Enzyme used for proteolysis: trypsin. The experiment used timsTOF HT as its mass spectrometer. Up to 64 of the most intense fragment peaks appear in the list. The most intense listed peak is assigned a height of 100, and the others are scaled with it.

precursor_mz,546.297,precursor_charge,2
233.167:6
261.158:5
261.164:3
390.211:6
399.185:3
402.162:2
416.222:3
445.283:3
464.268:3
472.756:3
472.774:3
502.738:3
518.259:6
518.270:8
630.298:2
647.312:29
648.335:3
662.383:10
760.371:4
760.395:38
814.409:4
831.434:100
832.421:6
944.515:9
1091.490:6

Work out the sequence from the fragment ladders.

The neutral mass of the precursor (m/z 546.297, 2+) is 1090.579 Da.

Reading the y ions from the C-terminus, with water plus a proton (19.018) as the start:
y ion 390.211: +371.193 = unidentified residues
y ion 518.270: +128.059 = Q
y ion 647.312: +129.042 = E
y ion 760.395: +113.083 = L/I
y ion 831.434: +71.039 = A
y ion 944.515: +113.081 = L/I
Last y ion to MH+: 147.07 = F

With a proton (1.007) as the starting point, the b ladder from the N-terminus reads:
b2 261.158: +260.151 = a gap that fits F + L/I (order open)
b4 445.283: +184.125 = a gap that fits A + L/I (order open)

From these steps alone: FLALEQ{371.193}. Read L as L or I.

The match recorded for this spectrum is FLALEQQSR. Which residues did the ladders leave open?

- QSR: calculated 371.192, observed 371.193
Whole peptide: calculated 1090.577 Da, measured 1090.579.

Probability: 99%
Assigned peaks: y3 at 390.211, y4 at 518.270, y5 at 647.312, y6 at 760.395, y7 at 831.434, y7(2+) at 416.222, y8 at 944.515, y8(2+) at 472.756, b2 at 261.158, b4 at 445.283, y7-NH3 at 814.409, a2 at 233.167